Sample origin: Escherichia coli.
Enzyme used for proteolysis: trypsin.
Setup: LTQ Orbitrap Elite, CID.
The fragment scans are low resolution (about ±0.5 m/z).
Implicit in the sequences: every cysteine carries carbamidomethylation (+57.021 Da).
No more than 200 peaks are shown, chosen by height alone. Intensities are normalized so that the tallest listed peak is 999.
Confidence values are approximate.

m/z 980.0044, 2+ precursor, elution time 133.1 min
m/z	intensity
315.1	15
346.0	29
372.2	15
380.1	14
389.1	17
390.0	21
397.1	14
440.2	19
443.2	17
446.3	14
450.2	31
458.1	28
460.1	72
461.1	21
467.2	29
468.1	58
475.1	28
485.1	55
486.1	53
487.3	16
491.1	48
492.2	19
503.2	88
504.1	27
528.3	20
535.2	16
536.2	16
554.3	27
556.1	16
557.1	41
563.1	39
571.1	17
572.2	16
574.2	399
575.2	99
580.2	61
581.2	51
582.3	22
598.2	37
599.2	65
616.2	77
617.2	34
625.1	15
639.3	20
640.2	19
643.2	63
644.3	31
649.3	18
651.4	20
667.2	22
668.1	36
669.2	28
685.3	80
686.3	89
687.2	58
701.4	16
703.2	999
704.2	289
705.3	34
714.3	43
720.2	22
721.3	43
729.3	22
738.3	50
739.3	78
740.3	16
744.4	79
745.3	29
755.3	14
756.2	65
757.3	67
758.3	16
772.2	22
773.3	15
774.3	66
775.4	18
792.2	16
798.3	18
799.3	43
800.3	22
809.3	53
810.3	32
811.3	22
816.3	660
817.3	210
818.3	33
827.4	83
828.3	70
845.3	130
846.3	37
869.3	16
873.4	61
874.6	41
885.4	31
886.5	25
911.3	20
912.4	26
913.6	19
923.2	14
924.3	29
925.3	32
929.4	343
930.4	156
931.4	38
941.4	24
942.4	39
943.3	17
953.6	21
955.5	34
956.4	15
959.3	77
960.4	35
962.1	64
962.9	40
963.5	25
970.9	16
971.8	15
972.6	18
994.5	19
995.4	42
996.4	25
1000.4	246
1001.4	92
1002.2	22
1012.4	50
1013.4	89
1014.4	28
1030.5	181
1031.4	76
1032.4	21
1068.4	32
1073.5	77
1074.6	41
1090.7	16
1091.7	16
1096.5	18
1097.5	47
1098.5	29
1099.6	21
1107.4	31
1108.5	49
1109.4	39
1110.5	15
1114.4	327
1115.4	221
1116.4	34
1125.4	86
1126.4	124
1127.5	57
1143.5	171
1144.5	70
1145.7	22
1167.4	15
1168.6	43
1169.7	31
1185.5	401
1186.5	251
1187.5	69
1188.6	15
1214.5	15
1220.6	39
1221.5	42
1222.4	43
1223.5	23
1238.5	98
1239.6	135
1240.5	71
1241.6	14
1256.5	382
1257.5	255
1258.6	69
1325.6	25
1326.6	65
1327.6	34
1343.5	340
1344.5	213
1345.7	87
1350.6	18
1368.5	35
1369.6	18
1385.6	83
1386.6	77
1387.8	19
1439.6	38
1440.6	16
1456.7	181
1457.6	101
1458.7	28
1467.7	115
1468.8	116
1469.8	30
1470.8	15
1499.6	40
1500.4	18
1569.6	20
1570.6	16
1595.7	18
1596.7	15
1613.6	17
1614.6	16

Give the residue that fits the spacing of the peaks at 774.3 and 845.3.
The gap comes to 71.0. The residue that fits is alanine (A), residue mass 71.0.

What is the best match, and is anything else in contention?
STSNILSAANALIENNNGR
Posterior probability: 0.99

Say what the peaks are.
| m/z | ion |
|---|---|
| 390.0 | b(4) |
| 460.1 | y(4) |
| 461.1 | y(4)+i |
| 485.1 | b(5)-H2O |
| 503.2 | b(5) |
| 504.1 | b(5)+i |
| 557.1 | y(5)-NH3 |
| 574.2 | y(5) |
| 575.2 | y(5)+i |
| 598.2 | b(6)-H2O |
| 599.2 | b(6)-NH3 |
| 616.2 | b(6) |
| 617.2 | b(6)+i |
| 685.3 | b(7)-H2O |
| 686.3 | b(7)-NH3 |
| 703.2 | y(6) or b(7) |
| 756.2 | b(8)-H2O |
| 757.3 | b(8)-NH3 |
| 758.3 | b(8)-NH3+i |
| 774.3 | b(8) |
| 775.4 | b(8)+i |
| 799.3 | y(7)-NH3 |
| 800.3 | y(7)-NH3+i |
| 816.3 | y(7) |
| 817.3 | y(7)+i |
| 827.4 | b(9)-H2O |
| 845.3 | b(9) |
| 846.3 | b(9)+i |
| 912.4 | y(8)-NH3 |
| 929.4 | y(8) |
| 930.4 | y(8)+i |
| 941.4 | b(10)-H2O |
| 942.4 | b(10)-NH3 |
| 943.3 | b(10)-NH3+i |
| 959.3 | b(10) |
| 960.4 | b(10)+i |
| 1000.4 | y(9) |
| 1001.4 | y(9)+i |
| 1012.4 | b(11)-H2O |
| 1013.4 | b(11)-NH3 |
| 1014.4 | b(11)-NH3+i |
| 1030.5 | b(11) |
| 1031.4 | b(11)+i |
| 1097.5 | y(10)-NH3 |
| 1098.5 | y(10)-NH3+i |
| 1114.4 | y(10) |
| 1115.4 | y(10)+i |
| 1125.4 | b(12)-H2O |
| 1126.4 | b(12)-NH3 |
| 1127.5 | b(12)-NH3+i |
| 1143.5 | b(12) |
| 1144.5 | b(12)+i |
| 1185.5 | y(11) |
| 1186.5 | y(11)+i |
| 1238.5 | b(13)-H2O or y(12)-H2O |
| 1239.6 | b(13)-NH3 or y(12)-NH3 |
| 1256.5 | y(12) |
| 1257.5 | y(12)+i |
| 1325.6 | y(13)-H2O |
| 1343.5 | y(13) |
| 1344.5 | y(13)+i |
| 1385.6 | b(14) |
| 1386.6 | b(14)+i |
| 1439.6 | y(14)-NH3 |
| 1440.6 | y(14)-NH3+i |
| 1456.7 | y(14) |
| 1457.6 | y(14)+i |
| 1499.6 | b(15) |
| 1500.4 | b(15)+i |

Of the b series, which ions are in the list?
b4, b5, b6, b8, b9, b10, b11, b12, b14 and b15.

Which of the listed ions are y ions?
y4, y5, y7, y8, y9, y10, y11, y12, y13 and y14.

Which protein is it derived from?
DNA helicase II (uvrD, P03018), residues 285 to 303.

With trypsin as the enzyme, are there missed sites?
None present.